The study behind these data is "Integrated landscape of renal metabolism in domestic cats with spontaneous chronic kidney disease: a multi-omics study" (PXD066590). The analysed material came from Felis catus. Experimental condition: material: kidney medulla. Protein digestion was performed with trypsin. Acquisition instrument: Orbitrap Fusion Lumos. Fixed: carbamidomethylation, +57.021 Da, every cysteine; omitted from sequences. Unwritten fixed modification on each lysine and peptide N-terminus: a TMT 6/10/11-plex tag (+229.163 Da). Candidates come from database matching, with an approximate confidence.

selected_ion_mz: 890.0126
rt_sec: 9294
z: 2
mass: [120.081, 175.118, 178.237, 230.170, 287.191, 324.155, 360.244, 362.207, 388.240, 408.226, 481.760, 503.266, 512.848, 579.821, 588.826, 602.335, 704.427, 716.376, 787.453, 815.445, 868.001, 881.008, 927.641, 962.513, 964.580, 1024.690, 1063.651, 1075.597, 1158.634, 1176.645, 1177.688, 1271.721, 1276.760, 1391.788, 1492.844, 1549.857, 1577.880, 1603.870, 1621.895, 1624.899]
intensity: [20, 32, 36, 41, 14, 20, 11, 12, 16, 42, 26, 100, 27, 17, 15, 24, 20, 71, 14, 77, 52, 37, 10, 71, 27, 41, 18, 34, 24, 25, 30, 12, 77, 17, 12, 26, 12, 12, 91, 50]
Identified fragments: 175.118 y1 +R; 704.427 y6; 964.580 y8 +FI; 1063.651 y9 +V; 1177.688 y10 +N; 1276.760 y11 +V; 1391.788 y12 +D; 1492.844 y13 +T; 287.191 b1 +G; 388.240 b2 +T; 503.266 b3 +D; 602.335 b4 +V; 716.376 b5 +N; 815.445 b6 +V; 962.513 b7 +F; 1075.597 b8 +I; 1176.645 b9 +T; 1158.634 b9-18; 1271.721 b10-18; 360.244 a2; 787.453 a6; 881.008 precursor-18(2+); 362.207 FIT internal; 120.081 immonium F; 230.170 cleaved tag
Peptide: GTDVNVFITILTTR
How sure: 99%
PTMs: only the fixed ones | Calculated monoisotopic mass: 1778.0141 Da | Mass error: -1.9 ppm | Backbone bonds with an ion: 10 of 13 | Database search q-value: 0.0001 | Observed mass: 1778.011 Da | Order taken from the database: I10-T13